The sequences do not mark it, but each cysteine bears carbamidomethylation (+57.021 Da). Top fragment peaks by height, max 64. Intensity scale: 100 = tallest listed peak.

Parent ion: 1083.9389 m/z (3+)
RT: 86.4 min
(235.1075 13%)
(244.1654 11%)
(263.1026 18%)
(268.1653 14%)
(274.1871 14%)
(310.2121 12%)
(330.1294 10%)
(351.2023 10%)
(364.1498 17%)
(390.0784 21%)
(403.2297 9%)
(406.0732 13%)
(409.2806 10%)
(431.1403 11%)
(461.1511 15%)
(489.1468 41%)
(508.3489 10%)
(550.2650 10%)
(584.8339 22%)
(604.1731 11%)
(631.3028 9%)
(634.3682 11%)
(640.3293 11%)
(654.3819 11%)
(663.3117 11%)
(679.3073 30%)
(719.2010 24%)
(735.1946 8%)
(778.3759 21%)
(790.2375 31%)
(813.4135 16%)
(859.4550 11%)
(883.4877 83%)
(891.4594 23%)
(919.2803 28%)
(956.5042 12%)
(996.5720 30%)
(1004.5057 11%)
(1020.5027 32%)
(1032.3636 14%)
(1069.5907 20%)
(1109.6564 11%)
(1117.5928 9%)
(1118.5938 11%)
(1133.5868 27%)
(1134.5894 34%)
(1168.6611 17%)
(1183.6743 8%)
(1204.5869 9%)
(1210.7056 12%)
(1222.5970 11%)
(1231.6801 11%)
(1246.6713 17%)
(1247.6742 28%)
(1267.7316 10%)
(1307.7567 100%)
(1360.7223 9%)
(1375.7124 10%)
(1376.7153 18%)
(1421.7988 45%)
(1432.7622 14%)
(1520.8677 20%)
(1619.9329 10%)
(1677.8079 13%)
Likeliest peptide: DFTPVATVYDLPIVVVVNPTLLPNVTDLPK - good, 90%
PTMs: none
Elemental formula: C153H245N33O44
Monoisotopic mass: 3248.7948 Da
Share of listed intensity explained: 41%
Bond coverage: 13 of 29
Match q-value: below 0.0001
Observed mass: 3248.795 Da
Fragment ions: 235.1075 -> a2, 244.1654 -> y2, 263.1026 -> b2, 268.1653 -> PVA internal, 310.2121 -> PIV internal, 364.1498 -> b3, 409.2806 -> PIVV internal, 508.3489 -> PIVVV internal, 631.3028 -> b6, 640.3293 -> PNVTDL internal, 654.3819 -> y12^2, 813.4135 -> b8-H2O, 883.4877 -> y8, 996.5720 -> y9, 1109.6564 -> y10, 1204.5869 -> b11-H2O, 1210.7056 -> y11, 1222.5970 -> b11, 1307.7567 -> y12, 1421.7988 -> y13, 1520.8677 -> y14, 1619.9329 -> y15

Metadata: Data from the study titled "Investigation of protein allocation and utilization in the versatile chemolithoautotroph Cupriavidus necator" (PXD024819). The specimen is from Cupriavidus necator H16. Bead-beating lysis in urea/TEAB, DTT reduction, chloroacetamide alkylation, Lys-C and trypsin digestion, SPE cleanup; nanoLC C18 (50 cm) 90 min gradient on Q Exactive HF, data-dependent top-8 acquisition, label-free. Recorded for this sample: strain: H16 (DSM 428); genome: GCA_000009285.2; material: whole cells; setting: chemostat steady state; medium: minimal medium, ammonium limitation (fructose carbon source); dilution rate: 0.20 per hour. Digestion protease: trypsin. The instrument in this experiment was Q Exactive HF; ions were fragmented by HCD.